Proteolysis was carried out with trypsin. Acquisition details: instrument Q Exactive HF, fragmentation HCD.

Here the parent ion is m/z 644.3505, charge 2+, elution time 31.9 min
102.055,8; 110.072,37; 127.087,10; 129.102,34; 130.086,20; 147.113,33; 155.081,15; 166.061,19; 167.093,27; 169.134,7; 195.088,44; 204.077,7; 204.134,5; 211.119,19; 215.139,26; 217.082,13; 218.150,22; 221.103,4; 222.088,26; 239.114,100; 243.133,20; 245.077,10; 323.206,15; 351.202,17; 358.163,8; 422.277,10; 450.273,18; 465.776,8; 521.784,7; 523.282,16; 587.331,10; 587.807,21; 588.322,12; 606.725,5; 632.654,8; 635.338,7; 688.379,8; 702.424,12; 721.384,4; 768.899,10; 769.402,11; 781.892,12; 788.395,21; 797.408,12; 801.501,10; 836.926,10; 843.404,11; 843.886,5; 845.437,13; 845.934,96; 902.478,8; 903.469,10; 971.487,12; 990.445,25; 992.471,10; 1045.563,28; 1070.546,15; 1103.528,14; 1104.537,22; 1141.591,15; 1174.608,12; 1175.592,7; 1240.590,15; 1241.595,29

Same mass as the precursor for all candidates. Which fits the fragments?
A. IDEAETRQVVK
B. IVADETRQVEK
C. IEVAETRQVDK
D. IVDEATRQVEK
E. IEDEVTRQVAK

Best fit: E

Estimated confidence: secure, 99%
Fragment matches: immonium E (102.055), y1-H2O+ (129.102), y1-NH3+ (130.086), y1+ (147.113), a2+ (215.139), y2+ (218.150), b2+ (243.133), b3+ (358.163), y8++ (465.776), y9++ (523.282), y10++ (587.807), prec-H2O++ (635.338), y6+ (702.424), y7+ (801.501), b8+ (971.487), y9+ (1045.563), b9+ (1070.546), b10+ (1141.591), y10+ (1174.608)
Another precursor seems to contribute: THPGPVVHLSDSPRDEGK/3 at m/z 643.33, with y2+ (204.134), b2+ (239.114), b7+ (688.379), y7+ (788.395), y9+ (990.445), y10+ (1103.528), y11+ (1240.590)